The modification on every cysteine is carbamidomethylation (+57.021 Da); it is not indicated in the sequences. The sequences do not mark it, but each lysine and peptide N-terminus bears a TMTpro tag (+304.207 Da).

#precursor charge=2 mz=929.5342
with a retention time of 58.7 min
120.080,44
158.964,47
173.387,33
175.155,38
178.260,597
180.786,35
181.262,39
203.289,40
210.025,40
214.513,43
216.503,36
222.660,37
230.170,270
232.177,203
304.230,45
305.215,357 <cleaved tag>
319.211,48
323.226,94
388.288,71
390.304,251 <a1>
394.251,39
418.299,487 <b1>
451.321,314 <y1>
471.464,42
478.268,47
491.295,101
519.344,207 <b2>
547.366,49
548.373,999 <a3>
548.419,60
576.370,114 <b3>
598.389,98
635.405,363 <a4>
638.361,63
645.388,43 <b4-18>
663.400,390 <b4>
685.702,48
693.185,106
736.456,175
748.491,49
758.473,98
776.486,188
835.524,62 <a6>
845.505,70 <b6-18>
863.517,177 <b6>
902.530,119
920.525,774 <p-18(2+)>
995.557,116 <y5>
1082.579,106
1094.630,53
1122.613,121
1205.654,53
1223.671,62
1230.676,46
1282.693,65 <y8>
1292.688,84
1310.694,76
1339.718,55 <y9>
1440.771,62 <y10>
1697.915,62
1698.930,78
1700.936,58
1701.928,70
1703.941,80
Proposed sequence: LTGSSLDRWSK
Reliability: 50%
Other candidates: LTGSLSDRWSK (confidence 40%)
Precursor neutral mass: 1857.054 Da

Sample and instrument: Taxon: Mus musculus. The sample: material: heart. Protein cleavage by trypsin. Which instrument and fragmentation? Orbitrap Fusion Lumos and HCD.